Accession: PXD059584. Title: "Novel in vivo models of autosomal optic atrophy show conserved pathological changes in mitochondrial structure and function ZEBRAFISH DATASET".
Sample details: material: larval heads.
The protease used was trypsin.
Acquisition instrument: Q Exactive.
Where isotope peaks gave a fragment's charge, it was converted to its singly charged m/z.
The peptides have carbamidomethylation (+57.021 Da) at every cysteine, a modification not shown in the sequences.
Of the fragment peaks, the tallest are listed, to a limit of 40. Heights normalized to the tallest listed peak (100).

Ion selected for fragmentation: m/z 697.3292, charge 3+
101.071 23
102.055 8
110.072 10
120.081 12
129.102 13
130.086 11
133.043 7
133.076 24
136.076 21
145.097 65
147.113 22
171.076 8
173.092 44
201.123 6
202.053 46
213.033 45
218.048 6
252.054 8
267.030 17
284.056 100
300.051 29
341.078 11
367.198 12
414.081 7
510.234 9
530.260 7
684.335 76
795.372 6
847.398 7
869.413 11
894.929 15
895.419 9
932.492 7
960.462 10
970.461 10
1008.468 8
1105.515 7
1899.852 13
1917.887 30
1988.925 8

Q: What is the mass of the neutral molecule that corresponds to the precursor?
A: 2088.966 Da = 3 × (m/z − 1.00728).

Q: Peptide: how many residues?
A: Number of residues: 18.

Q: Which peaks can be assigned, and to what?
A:
m/z 147.11: y1
m/z 367.20: y3
m/z 530.26: y4
m/z 684.34: y6
m/z 869.41: y8
m/z 970.46: y9
m/z 894.93: y15^2
m/z 1917.89: y16
m/z 1988.93: y17
m/z 173.09: b2
m/z 847.40: b7
m/z 129.10: y1-H2O
m/z 130.09: y1-NH3
m/z 795.37: y7-NH3
m/z 145.10: a2
m/z 101.07: immonium Q
m/z 102.06: immonium E
m/z 120.08: immonium F
m/z 133.04: immonium C(cam)
m/z 136.08: immonium Y

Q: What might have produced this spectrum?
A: TAENFRQLCTGQPGYGYK, probability 0.99

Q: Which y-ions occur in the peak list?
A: y1, y3, y4, y6, y8, y9, y15, y16 and y17.

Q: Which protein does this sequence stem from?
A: Peptidyl-prolyl cis-trans isomerase (ppiaa, A0A8M1PHT1), residues 32 to 49.